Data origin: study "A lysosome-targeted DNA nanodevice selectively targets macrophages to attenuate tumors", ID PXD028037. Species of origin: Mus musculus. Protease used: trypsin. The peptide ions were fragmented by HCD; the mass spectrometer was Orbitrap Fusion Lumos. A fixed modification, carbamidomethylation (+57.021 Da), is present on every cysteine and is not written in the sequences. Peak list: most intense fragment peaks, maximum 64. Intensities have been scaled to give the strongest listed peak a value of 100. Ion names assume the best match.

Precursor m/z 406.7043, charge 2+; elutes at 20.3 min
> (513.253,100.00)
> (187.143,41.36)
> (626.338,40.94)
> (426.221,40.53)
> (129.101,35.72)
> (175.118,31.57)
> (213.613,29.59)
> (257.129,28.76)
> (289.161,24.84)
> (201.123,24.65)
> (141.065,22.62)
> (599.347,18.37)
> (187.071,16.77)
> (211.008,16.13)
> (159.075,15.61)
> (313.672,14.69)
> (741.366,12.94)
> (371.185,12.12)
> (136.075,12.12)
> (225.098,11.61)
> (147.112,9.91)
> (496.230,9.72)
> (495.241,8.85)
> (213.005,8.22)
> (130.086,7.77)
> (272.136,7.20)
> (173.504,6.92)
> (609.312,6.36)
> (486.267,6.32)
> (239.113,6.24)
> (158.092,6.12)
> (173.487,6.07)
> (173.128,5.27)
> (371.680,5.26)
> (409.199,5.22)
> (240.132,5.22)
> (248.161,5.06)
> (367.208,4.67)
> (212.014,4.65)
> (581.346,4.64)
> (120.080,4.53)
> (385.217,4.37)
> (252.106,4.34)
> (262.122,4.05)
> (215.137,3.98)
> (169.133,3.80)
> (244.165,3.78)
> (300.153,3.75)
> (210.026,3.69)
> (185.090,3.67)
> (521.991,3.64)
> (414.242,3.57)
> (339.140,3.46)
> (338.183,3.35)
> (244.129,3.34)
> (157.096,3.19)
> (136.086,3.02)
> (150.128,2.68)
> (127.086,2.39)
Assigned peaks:
m/z 158.092: y1-NH3
m/z 159.075: a2
m/z 173.128: int(LS-CO)
m/z 175.118: y1
m/z 187.071: b2
m/z 201.123: int(LS)
m/z 225.098: int(SH)
m/z 252.106: int(HN)
m/z 257.129: y4²⁺
m/z 272.136: y2-NH3
m/z 289.161: y2
m/z 300.153: b3
m/z 313.672: y5²⁺
m/z 338.183: int(LSH)
m/z 339.140: int(SHN)
m/z 371.185: y6²⁺
m/z 409.199: y3-NH3
m/z 426.221: y3
m/z 495.241: y4-H2O
m/z 496.230: y4-NH3
m/z 513.253: y4
m/z 609.312: y5-NH3
m/z 626.338: y5
m/z 741.366: y6
ID: ADLSHNR - 99%
PTMs: none | Formula: C32H53N13O12 | Calculated mass: 811.3937 Da | Matched intensity: 59% | Bonds covered: 6 of 6 | Source protein: Arginine--tRNA ligase, cytoplasmic (Rars1, Q9D0I9) | Protein positions: 506-512 | Neutral mass: 811.394 Da | Cleavage: one end was not made by the enzyme | Order not fixed by the main ion series: none